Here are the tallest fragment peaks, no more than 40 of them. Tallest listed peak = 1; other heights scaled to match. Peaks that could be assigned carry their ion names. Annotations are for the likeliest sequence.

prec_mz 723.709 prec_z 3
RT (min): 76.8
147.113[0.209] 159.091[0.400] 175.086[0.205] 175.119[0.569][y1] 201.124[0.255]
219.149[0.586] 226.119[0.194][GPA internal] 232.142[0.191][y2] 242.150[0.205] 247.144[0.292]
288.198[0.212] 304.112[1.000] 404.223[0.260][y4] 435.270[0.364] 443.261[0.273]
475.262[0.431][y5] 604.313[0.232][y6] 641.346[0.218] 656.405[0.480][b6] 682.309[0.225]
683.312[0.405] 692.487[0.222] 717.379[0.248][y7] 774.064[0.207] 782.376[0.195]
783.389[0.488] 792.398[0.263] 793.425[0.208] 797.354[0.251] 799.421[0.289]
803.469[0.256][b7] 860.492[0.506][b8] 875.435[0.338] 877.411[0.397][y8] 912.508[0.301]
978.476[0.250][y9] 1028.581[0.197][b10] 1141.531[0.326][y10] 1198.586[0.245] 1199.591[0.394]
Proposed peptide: RISSVLFGPAYTC(cam)LEAATGR [0.99]
Formula: C95H153N27O29S
Matched intensity: 35%
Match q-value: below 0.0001
Order not fixed by the main ion series: R1-L6, P9-A10, A17-T18

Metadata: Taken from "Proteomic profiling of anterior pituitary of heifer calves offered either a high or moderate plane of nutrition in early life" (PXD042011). The sample under study is from Bos taurus. Recorded for this sample: material: anterior pituitary; time: 21 weeks of age. Digestion was done with trypsin. These are HCD spectra acquired on Q Exactive HF.